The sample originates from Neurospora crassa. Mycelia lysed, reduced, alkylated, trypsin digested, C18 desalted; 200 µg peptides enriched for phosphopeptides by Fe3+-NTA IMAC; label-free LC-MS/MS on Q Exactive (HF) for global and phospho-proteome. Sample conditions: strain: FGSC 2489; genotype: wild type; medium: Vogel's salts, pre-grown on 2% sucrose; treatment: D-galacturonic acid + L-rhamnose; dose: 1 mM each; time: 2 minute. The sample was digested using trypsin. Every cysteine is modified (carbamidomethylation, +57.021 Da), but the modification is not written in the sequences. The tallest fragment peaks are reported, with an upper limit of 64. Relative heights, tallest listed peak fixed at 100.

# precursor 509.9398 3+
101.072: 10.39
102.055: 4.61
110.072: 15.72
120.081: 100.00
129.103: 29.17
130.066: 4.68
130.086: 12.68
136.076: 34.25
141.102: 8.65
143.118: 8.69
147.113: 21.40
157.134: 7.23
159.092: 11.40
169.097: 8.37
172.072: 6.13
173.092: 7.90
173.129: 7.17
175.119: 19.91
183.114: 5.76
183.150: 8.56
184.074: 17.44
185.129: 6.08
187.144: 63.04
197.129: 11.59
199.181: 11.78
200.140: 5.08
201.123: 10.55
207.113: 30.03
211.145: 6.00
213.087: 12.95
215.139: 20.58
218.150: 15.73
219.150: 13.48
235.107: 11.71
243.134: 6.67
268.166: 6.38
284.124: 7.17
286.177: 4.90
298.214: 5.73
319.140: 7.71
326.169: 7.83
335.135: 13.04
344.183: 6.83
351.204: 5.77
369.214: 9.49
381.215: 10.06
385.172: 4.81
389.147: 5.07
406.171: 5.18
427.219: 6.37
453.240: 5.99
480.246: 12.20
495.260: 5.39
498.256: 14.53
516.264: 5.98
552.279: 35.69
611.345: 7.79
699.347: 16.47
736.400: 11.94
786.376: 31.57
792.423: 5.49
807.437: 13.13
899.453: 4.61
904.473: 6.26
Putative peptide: TLETALLSFGNYAK
How sure: very high
Other contenders: none found
Chemical formula: C70H110N16O22
Matched intensity: 70%
Backbone bonds with an ion: 11 of 13
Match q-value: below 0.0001
Taxon: Neurospora crassa
Residues the ladder does not order: T1-L2, T4-A5
Peak annotations: 102.055 is Imm-E, 120.081 is Imm-F, 129.103 is y1-H2O, 130.086 is y1-NH3, 136.076 is Imm-Y, 147.113 is y1, 157.134 is internal AL-CO, 172.072 is internal GN, 173.092 is internal TA, 185.129 is internal AL, 187.144 is a2, 197.129 is b2-H2O, 200.140 is y2-H2O, 201.123 is y2-NH3, 207.113 is internal SF-CO, 215.139 is b2, 218.150 is y2, 235.107 is internal SF, 243.134 is internal LE, 268.166 is internal TAL-H2O, 286.177 is internal TAL, 298.214 is internal ALL, 319.140 is internal FGN, 326.169 is b3-H2O, 335.135 is internal GNY, 344.183 is b3, 381.215 is y3, 406.171 is internal SFGN, 427.219 is b4-H2O, 495.260 is y4, 498.256 is b5-H2O, 516.264 is b5, 552.279 is y5, 611.345 is b6-H2O, 699.347 is y6, 786.376 is y7, 899.453 is y8